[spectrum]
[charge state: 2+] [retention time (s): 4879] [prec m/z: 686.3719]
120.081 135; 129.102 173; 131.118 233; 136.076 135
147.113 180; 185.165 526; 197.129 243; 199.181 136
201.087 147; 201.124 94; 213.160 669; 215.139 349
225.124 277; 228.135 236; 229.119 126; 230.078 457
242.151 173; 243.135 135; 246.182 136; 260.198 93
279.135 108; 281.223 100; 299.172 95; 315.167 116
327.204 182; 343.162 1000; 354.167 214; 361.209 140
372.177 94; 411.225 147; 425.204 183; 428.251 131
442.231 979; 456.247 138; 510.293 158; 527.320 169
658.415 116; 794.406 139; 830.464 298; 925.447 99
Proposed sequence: ELEAVGN[Deamidated]ALIDVK
Conf.: 98%
PTMs: deamidation on N7
Chemical formula: C60H102N14O22
Monoisotopic mass: 1370.7293 Da
Matched intensity: 38%
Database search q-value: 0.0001
Protein: Electron transfer flavoprotein alpha-subunit (FN1533, Q8RIN8)
Location: 71-83
Stretches of unproven order: E1-L2, A4-V5, G6-N7, A8-I10
Fragment assignments: y1 = 147.113 | y2 = 246.182 | y3 = 361.209 | y6 = 658.415 | y8 = 830.464 | b2 = 243.135 | b3 = 372.177 | y1-H2O = 129.102 | b2-H2O = 225.124 | b3-H2O = 354.167 | b4-H2O = 425.204 | a2 = 215.139 | internal-AVG = 228.135 | internal-AVGN[Deamidated] = 343.162

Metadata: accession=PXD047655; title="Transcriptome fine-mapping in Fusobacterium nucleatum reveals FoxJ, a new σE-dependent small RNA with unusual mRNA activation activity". Source species: Fusobacterium nucleatum subsp. nucleatum ATCC 23726. Sample conditions: strain: ATCC 23726; material: cells; genome: NZ_CP028109.1. The peptides result from digestion with trypsin. Spectra from Orbitrap Fusion, fragmentation method HCD.